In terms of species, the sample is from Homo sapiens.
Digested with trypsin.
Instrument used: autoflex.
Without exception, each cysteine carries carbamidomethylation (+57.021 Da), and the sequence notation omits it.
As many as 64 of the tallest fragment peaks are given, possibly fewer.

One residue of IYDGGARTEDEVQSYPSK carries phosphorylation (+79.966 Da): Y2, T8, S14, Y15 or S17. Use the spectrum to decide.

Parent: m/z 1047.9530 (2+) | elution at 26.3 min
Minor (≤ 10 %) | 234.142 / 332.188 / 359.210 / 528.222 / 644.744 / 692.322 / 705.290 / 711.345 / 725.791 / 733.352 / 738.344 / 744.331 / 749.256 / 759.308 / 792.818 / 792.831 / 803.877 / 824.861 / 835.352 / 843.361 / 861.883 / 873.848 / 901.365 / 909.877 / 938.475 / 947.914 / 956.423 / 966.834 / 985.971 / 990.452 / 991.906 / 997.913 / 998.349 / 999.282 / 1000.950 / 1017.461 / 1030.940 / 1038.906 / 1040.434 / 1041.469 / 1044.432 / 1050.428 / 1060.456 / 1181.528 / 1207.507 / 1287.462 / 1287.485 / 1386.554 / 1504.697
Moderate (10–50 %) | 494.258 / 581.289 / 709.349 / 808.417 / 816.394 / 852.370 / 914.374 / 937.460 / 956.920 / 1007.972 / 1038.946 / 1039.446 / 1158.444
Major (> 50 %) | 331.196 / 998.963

Supporting ion data: b7 at 733.352, y15^2 at 852.370 and y16^2 at 909.877. Fit: T8, not Y2. Placement on T8 fits y5 at 581.289, y6 at 709.349 and y8 at 937.460; placement on S14 does not. Supporting ion data: y4 at 494.258, y5 at 581.289 and y6 at 709.349. Fit: T8, not Y15. Localized to T8: IYDGGART(ph)EDEVQSYPSK.

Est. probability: 98%
Fragment ions: y2 234.142, y3 331.196, y4 494.258, y5 581.289, y6-NH3 692.322, y6 709.349, b7 733.352, b14-NH3^2 792.818, y7 808.417, b8-H3PO4 816.394, y15-H2O^2 843.361, y15^2 852.370, b15-H2O^2 873.848, y16-NH3^2 901.365, y16^2 909.877, b8 914.374, y8 937.460, parent-H3PO4^2 998.963, parent-H2O^2 1038.946, parent-NH3^2 1039.446, b10-H3PO4 1060.456, b10 1158.444, y10 1181.528, b11 1287.485, b12 1386.554